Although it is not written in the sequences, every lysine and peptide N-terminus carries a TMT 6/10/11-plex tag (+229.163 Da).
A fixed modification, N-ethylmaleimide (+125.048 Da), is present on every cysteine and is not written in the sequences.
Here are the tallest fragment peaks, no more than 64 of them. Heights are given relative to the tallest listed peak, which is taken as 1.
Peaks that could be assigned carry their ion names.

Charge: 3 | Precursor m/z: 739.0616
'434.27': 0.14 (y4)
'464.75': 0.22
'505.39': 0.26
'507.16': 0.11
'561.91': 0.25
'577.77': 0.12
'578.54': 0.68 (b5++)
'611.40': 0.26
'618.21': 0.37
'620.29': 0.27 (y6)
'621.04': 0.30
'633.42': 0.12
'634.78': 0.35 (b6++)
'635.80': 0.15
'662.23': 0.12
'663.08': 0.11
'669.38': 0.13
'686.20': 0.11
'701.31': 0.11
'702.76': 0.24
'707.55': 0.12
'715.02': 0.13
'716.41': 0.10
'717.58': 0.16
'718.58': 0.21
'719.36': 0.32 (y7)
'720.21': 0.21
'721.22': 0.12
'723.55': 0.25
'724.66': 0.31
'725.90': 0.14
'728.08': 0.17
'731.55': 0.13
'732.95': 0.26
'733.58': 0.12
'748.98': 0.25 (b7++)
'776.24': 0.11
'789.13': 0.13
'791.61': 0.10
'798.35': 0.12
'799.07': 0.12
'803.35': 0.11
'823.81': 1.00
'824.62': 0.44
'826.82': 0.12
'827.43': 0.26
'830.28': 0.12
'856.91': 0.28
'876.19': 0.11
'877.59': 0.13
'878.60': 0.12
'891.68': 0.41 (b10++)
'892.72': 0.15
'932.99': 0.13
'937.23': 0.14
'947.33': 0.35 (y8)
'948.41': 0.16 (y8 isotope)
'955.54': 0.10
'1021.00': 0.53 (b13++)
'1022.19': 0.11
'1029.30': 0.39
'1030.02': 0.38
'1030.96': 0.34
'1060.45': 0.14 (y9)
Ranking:
1. KLCLNICVGESGDR - confident, 99%
Theoretical neutral mass: 2214.1543 Da | Precursor mass error: +3.9 ppm | Precursor neutral mass: 2214.163 Da

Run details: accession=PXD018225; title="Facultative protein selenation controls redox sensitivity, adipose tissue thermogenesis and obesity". organism=Mus musculus. Tissue homogenized with TCEP and iodoacetamide or NEM alkylation, LysC/trypsin digestion, C18 SPE; nanoLC C18 180 min gradient, data-dependent MS/MS on Orbitrap (Fusion/Velos), some experiments with TMT SPS-MS3 quantitation. Protein cleavage by trypsin. Which instrument and fragmentation? LTQ Orbitrap Velos and CID. Low-resolution MS/MS; allow 0.5 m/z on fragment masses.